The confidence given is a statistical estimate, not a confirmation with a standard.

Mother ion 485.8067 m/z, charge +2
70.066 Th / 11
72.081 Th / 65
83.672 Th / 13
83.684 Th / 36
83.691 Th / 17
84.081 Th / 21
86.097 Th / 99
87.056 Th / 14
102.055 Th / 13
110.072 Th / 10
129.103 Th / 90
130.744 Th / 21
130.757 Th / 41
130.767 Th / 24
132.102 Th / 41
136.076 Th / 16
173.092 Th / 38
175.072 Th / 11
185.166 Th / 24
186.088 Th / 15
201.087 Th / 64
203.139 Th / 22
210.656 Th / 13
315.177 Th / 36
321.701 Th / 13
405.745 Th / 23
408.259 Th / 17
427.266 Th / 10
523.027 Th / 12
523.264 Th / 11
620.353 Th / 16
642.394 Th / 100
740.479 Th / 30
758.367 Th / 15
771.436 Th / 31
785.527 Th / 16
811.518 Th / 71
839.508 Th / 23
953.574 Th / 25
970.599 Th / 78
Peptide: NAKIKNVAL (very high)
Monoisotopic mass: 969.5971 Da
Precursor error: +1.8 ppm
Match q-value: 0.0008
Protein: Tectonic-2 (TCTN2, Q96GX1)
Residues: 335-343
Neutral mass: 969.599 Da
Fragment annotation:
ion	m/z
y1	132.102
y2	203.139
y7	785.527
b2	186.088
b4	427.266
b8	839.508
a1	87.056
a8	811.518
Imm-V	72.081
Imm-K-NH3	84.081
Imm-L/I	86.097

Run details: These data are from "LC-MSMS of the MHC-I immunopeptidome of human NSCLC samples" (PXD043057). The sample originates from Homo sapiens. Recorded for this sample: material: lung tumor tissue; clinical group: non-small cell lung carcinoma; extract: MHC class I immunoprecipitation (W6/32), eluted peptides. The peptides were measured without protease digestion. Note that the instrument was orbitrap.